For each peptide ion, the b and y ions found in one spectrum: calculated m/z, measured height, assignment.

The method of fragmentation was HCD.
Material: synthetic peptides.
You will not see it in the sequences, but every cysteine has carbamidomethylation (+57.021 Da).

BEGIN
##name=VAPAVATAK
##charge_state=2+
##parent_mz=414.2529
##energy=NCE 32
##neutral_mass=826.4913
329.200 [100] y7++
560.340 [44] y6
657.393 [36] y7
489.303 [33] y5
171.113 [20] b2
147.113 [18] y1
390.235 [16] y4
319.198 [11] y3
268.166 [10] b3
339.203 [8] b4
218.150 [6] y2
728.430 [3] y8
END

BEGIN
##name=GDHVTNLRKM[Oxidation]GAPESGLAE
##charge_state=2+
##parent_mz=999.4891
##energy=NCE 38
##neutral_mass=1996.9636
310.115 [100] b3
409.183 [21] b4
219.098 [12] y2
702.330 [8] y7
148.060 [7] y1
510.231 [6] b5
737.358 [5] b7
1021.554 [5] b9
893.459 [4] b8
624.274 [3] b6
648.828 [3] b12++
844.935 [3] y16++
1296.648 [2] b12
1225.611 [1] b11
1688.864 [1] y16
476.235 [1] y5
833.902 [1] b16++
END

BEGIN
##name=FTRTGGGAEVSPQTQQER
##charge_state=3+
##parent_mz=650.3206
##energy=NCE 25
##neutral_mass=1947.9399
443.723 [100] y7++
886.438 [87] y7
877.416 [47] b9
487.239 [34] y8++
1063.517 [32] b11
532.262 [31] b11++
973.470 [28] y8
439.212 [26] b9++
488.746 [22] b10++
976.485 [21] b10
661.326 [15] y5
748.374 [11] b8
789.385 [8] y6
432.220 [6] y3
560.279 [6] y4
175.119 [5] y1
1072.538 [4] y9
374.690 [3] b8++
304.162 [3] y2
536.773 [3] y9++
395.196 [3] y6++
644.818 [2] b13++
331.167 [2] y5++
677.337 [2] b7
563.294 [2] b5
580.788 [1] b12++
601.294 [1] y10++
405.224 [1] b3
END

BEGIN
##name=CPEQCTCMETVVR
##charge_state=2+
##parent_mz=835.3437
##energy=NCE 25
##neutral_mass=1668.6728
1155.495 [100] y9
755.328 [61] y12++
387.133 [57] b3
995.465 [56] y8
515.192 [47] b4
894.417 [47] y7
1283.554 [41] y10
175.119 [26] y1
474.303 [25] y4
274.187 [16] y2
734.387 [14] y6
675.223 [14] b5
END

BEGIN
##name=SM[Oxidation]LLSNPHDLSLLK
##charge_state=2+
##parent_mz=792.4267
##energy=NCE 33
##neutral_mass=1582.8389
235.075 [100] b2
348.159 [89] b3
922.536 [68] y8
1123.611 [46] y10
147.113 [26] y1
1036.579 [18] y9
260.197 [17] y2
1236.695 [17] y11
461.243 [16] b4
688.424 [13] y6
573.397 [12] y5
825.483 [11] y7
460.313 [10] y4
1349.779 [9] y12
675.393 [8] y12++
461.771 [8] y8++
618.851 [6] y11++
562.309 [5] y10++
548.275 [5] b5
373.281 [4] y3
759.371 [4] b7
1211.573 [3] b11
662.318 [3] b6
413.245 [3] y7++
1011.456 [2] b9
748.911 [1] y13++
END